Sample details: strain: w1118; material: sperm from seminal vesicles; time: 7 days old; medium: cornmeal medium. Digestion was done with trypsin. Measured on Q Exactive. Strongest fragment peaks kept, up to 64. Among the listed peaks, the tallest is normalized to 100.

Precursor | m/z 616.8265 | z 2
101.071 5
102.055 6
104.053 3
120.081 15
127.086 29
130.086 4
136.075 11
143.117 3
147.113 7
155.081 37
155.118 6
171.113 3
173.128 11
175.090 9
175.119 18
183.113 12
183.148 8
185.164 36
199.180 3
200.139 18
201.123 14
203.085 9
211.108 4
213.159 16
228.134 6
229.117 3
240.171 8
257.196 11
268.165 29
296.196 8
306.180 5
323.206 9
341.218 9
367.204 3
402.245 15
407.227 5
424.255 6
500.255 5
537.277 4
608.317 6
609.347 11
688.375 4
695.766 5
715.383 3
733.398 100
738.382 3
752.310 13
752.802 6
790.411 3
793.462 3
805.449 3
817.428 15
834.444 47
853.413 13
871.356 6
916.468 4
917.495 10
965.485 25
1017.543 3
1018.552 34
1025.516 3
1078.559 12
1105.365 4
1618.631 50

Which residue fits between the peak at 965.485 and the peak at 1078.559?
Spacing 113.074 -> leucine or isoleucine (L/I), residue mass 113.084.

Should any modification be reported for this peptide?
Negative.

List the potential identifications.
GPLMTPVGTGFR
ID confidence: firm

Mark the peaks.
y7 at 733.398, y8 at 834.444, b2 at 155.081, b3 at 268.165, a2 at 127.086, y9 at 965.485, y1 at 175.119, imm. F at 120.081, y10 at 1078.559, a3 at 240.171, parent-NH3 2+ at 608.317, b5 at 500.255, y5 at 537.277, y7-H2O at 715.383, y7 2+ at 367.204, imm. M at 104.053

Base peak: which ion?
That's y7 at m/z 733.398, in other words the last 7 residues (PVGTGFR), charge 1+.